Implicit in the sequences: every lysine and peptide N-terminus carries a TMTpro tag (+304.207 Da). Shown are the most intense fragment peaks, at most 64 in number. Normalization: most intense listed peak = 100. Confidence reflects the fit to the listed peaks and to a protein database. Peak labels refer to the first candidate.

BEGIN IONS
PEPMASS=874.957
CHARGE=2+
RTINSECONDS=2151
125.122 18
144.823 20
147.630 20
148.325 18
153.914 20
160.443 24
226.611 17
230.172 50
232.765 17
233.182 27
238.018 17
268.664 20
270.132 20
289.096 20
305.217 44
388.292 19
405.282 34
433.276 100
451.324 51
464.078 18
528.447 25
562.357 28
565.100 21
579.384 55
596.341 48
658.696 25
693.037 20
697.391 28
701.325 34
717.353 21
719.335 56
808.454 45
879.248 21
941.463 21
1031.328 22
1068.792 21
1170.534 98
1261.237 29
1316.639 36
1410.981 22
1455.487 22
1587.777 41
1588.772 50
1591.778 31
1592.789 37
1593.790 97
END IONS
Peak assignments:
tag ion	305.217
a1	405.282
b1	433.276
y1	451.324
y2-NH3	562.357
y2	579.384
b2	596.341
b3	697.391
y4	808.454
b5	941.463
b7	1170.534
y8	1316.639
Peptide matches: {"QYTEDNDQK": "very high"}
Monoisotopic mass: 1747.8874 Da
Explained intensity: 39%
Backbone bonds with an ion: 6 of 8
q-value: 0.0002
Protein's organism: Mus musculus
Measured neutral mass: 1747.899 Da

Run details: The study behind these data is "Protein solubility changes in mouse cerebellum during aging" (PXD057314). Sample from Mus musculus. The sample: run type: fraction series; material: cerebellum; fraction: 42. Digestion: trypsin. Instrument used: Orbitrap Exploris 480. Fragmentation used: HCD.